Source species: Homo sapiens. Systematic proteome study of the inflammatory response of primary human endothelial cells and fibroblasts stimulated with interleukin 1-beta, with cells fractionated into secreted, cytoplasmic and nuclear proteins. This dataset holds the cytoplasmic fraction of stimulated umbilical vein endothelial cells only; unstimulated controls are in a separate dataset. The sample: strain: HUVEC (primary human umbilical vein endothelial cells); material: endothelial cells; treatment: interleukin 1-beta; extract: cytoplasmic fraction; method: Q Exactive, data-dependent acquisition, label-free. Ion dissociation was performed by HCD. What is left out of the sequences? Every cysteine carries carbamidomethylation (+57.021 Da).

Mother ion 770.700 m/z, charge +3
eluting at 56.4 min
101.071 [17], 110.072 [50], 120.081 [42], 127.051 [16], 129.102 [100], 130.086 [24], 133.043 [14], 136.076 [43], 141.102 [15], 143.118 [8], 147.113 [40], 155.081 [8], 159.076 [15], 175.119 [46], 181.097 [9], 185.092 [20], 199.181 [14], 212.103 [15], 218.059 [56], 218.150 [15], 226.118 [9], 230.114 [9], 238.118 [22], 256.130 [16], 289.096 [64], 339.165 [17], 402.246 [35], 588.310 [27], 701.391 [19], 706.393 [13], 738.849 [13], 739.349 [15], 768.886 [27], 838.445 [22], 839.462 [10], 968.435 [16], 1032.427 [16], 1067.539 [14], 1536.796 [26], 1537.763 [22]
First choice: CGAPSATQPATAETQHIADQVR with an M+1 precursor
How sure: weak, 45%
Competing matches: CGAPSATQ[Deamidated]PATAETQHIADQVR (weak, 45%)
Deamidation and a 13C precursor both add about 1 Da.
Species: Homo sapiens | Measured neutral mass: 2309.078 Da (M+1 peak)
Fragment assignments, taking the likeliest candidate: 289.096 = b3, 218.059 = b2, 110.072 = immonium H, 175.119 = y1, 402.246 = y3, 588.310 = y5, 768.886 = y14^2, 1536.796 = y14, 238.118 = int(APS-H2O), 838.445 = y7, 185.092 = int(PS), 701.391 = y6, 101.071 = immonium Q, 256.130 = int(APS), 159.076 = int(SA), 212.103 = int(TQ-H2O), 133.043 = a1, 226.118 = int(QP), 230.114 = int(TQ)